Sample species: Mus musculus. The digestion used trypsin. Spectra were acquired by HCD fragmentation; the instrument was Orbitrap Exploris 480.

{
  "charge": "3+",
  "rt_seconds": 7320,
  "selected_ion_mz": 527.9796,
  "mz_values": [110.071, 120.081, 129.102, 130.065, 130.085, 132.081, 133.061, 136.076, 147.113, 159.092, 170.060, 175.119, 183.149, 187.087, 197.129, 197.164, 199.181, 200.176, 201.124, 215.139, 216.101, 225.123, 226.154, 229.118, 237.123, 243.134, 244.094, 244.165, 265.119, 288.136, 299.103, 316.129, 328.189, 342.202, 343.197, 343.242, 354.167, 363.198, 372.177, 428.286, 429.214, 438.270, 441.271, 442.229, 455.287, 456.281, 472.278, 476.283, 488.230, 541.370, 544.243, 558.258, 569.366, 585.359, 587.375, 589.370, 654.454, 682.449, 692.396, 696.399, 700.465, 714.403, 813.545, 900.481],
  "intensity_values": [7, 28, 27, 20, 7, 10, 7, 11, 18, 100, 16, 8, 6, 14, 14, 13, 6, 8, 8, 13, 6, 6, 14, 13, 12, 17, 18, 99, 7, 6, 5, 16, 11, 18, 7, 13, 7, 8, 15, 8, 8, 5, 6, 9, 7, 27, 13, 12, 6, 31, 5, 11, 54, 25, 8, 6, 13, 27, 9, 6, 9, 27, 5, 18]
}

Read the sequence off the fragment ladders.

The neutral mass calculated from the precursor m/z 527.9796 and charge 3+ is 1580.917 Da.

We read the y series from the C-terminus, starting from water plus a proton (19.018):
y1 147.113: +128.095 = K
y2 244.165: +97.052 = P
y4 472.278: +228.113 = possibly D + L/I, or E + V, or M + P
y5 585.359: +113.081 = L/I
y6 714.403: +129.044 = E
y7 900.481: +186.078 = W
From the final y ion to the full peptide (MH+): 681.44 = a gap (residues unknown)

For the b series, read from the N-terminus and start from a proton (1.007):
b? 343.197: +342.190 = possibly R + W
b? 456.281: +113.084 = L/I
b? 569.366: +113.085 = L/I
b? 682.449: +113.083 = L/I

Sequence with mass gaps: <gap 342.190>LLLWEL<gap 228.113>PK. Each L may be isoleucine.

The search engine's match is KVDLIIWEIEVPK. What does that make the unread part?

342.190 = KVD (calculated 342.190)
228.113 = EV (calculated 228.111)
Total: 1580.918 Da calculated, 1580.917 Da from the precursor.

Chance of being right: 99%
Interpreted peaks: 129.102: y1-H2O; 130.085: y1-NH3; 147.113: y1; 159.092: imm. W; 197.129: internal-VP; 200.176: a2; 201.124: internal-DL-CO; 215.139: internal-EI-CO; 225.123: internal-EI-H2O; 226.154: y2-H2O; 229.118: internal-DL; 243.134: internal-EI; 244.165: y2; 288.136: internal-WE-CO; 316.129: internal-WE; 328.189: internal-VDL; 342.202: internal-DLI; 343.197: b3; 354.167: internal-EIE-H2O; 372.177: internal-EIE; 428.286: a4; 429.214: internal-IWE; 438.270: b4-H2O; 441.271: internal-VDLI; 442.229: y7-NH3^2+; 455.287: internal-DLII; 456.281: b4; 472.278: y4; 541.370: a5; 558.258: internal-WEIE; 569.366: b5; 585.359: y5; 654.454: a6; 682.449: b6; 714.403: y6; 900.481: y7